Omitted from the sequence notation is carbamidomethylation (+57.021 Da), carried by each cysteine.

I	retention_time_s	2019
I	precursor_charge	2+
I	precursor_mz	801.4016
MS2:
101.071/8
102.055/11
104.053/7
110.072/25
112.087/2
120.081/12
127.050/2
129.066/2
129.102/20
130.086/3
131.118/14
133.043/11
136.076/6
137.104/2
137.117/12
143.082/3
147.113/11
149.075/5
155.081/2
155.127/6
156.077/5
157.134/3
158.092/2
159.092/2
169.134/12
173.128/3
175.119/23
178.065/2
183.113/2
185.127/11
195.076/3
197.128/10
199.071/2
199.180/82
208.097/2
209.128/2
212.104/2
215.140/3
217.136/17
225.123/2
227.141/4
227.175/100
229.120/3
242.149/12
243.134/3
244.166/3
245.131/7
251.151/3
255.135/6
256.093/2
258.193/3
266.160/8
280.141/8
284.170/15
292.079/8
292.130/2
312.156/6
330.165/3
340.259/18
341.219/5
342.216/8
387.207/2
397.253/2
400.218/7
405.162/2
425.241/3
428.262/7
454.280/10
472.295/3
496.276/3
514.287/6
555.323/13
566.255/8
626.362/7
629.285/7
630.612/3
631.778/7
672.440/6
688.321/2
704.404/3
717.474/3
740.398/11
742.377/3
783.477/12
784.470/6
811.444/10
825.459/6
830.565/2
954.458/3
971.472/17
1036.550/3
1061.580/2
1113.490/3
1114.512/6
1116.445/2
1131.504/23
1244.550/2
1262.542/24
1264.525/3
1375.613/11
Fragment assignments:
mz,ion
147.113,y(1)
284.170,y(2)
397.253,y(3)
454.280,y(4)
555.323,y(5)
626.362,y(6)
740.398,y(7)
811.444,y(8)
971.472,y(9)
1131.504,y(10)
566.255,y(10)²⁺
1262.542,y(11)
631.778,y(11)²⁺
1375.613,y(12)
688.321,y(12)²⁺
227.175,b(2)
340.259,b(3)
129.102,y(1)-H2O
130.086,y(1)-NH3
266.160,y(2)-H2O
954.458,y(9)-NH3
1113.490,y(10)-H2O
1244.550,y(11)-H2O
199.180,a(2)
217.136,internal IM-CO
245.131,internal IM
251.151,internal LH
292.079,internal MC
405.162,internal IMC
104.053,imm(M)
110.072,imm(H)
133.043,imm(C(cam))
Interpretation: IIIMCCANATGLHK
Certainty: near certain
Mods: only the fixed ones
Elemental formula: C67H116N20O19S3
Error: -0.1 ppm
Matched intensity: 59%
Bond coverage: 12 of 13
Source protein: Tigger transposable element-derived protein 2 (TIGD2, Q4W5G0)
Organism: Homo sapiens
Stretches of unproven order: none

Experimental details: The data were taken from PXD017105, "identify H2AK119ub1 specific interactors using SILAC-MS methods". The specimen is from Homo sapiens. Sample conditions: strain: HEK293T; material: nuclear extract pull-down; extract: mononucleosome pull-down, in-gel digest; bait: H2AK119ub1 mononucleosome and unmodified H2A mononucleosome mixed. Cleavage enzyme: trypsin. Tandem mass spectra were obtained on Q Exactive by means of HCD fragmentation.